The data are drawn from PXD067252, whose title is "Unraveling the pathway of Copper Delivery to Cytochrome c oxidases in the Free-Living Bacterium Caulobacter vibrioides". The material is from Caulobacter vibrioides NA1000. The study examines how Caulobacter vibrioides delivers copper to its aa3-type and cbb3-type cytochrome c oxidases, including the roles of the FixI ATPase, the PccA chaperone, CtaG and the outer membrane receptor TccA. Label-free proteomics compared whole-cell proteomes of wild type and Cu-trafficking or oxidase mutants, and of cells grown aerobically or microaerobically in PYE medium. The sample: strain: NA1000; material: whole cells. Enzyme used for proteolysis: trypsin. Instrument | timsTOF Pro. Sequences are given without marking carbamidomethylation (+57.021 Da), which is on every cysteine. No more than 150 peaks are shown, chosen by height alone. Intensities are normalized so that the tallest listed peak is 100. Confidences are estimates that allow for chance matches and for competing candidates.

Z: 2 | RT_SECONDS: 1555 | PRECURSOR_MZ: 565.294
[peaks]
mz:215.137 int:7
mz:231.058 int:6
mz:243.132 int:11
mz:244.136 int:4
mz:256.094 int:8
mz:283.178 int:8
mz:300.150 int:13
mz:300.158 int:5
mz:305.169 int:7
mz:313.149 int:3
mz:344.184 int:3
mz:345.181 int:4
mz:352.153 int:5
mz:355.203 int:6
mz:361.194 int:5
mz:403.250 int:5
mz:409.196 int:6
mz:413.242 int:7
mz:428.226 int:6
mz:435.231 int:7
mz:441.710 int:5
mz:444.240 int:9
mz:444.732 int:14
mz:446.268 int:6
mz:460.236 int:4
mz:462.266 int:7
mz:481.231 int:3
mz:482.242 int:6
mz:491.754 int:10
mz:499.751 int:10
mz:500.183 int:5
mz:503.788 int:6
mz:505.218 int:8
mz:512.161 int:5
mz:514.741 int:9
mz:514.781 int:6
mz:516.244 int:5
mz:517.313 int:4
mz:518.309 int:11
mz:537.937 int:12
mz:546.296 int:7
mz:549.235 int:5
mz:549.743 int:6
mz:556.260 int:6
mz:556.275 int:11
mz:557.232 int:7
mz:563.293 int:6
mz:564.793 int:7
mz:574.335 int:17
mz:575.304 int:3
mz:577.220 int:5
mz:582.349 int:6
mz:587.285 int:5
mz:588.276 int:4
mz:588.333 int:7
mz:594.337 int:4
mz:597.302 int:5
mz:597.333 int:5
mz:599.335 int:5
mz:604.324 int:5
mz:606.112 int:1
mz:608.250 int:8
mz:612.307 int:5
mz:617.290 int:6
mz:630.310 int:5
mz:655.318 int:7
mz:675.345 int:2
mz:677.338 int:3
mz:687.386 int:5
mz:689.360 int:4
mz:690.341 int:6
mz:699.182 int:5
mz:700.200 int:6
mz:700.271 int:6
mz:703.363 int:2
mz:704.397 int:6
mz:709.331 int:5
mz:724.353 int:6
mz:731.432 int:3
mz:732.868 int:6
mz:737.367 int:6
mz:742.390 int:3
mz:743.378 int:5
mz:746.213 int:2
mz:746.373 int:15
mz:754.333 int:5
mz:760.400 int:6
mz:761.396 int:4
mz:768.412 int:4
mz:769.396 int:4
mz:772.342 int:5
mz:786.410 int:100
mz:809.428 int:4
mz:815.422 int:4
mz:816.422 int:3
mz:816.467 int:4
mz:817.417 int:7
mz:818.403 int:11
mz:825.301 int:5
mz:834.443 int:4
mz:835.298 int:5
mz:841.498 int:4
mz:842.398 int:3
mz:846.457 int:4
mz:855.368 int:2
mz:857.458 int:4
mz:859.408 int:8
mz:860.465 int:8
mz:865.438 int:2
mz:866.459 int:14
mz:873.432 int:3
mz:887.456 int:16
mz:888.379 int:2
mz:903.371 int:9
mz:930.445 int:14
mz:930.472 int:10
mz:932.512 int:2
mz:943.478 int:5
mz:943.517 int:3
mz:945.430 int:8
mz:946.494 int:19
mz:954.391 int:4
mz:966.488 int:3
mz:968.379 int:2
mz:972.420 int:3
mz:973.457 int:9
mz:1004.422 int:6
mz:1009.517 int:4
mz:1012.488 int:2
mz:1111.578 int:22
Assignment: IETPDGASLAR
How sure: very high, 99%
Modifications: none
Molecular formula: C47H80N14O18
Explained intensity: 24%
Bonds covered: 6 of 10
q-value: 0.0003
Protein's organism: Caulobacter vibrioides
Precursor neutral mass: 1128.573 Da
Matched peaks: 215.137: a2, 243.132: b2, 244.136: b2 iso1, 344.184: b3, 345.181: y7²⁺, 435.231: y9-H2O²⁺, 444.240: y9²⁺, 446.268: y4, 499.751: y10-H2O²⁺, 517.313: y5, 556.260: b5, 574.335: y6, 689.360: y7, 768.412: y8-H2O, 769.396: y8-NH3, 786.410: y8, 887.456: y9